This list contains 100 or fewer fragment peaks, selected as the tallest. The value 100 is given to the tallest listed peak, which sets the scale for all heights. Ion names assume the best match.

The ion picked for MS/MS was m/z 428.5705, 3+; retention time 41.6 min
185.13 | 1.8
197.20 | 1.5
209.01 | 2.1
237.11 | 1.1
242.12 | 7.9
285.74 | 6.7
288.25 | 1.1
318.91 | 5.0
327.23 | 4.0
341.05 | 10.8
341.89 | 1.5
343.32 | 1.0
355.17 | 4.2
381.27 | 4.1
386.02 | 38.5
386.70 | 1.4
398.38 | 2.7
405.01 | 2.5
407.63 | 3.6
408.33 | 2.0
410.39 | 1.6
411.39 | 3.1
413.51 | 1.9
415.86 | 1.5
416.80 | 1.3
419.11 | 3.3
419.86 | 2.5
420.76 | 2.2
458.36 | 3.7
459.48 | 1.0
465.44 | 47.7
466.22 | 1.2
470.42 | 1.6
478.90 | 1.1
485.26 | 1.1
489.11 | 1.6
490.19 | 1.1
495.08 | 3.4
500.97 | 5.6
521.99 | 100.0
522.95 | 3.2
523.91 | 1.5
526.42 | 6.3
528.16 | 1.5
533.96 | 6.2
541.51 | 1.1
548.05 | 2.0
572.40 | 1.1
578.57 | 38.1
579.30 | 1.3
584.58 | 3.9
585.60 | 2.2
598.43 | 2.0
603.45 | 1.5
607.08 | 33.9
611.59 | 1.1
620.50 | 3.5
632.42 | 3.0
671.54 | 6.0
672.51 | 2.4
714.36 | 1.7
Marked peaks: 242.12 = b3, 355.17 = b4, 386.02 = y10^3 or b8^2, 465.44 = y8^2, 521.99 = y9^2, 578.57 = y10^2, 607.08 = y11^2
Best match: AGLLDEDGKLPR
P(correct): 0.99
Chemical formula: C55H94N16O19 | Intensity explained: 65% | Bonds covered: 4 of 11 | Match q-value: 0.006 | Precursor neutral mass: 1282.690 Da | Order taken from the database: D5-R12

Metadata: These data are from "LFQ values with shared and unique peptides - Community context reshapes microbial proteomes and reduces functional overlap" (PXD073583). Sample conditions: medium: YCFA medium. Protein cleavage by trypsin. Frag. method: CID. Expect fragment mass errors of up to 0.5 m/z.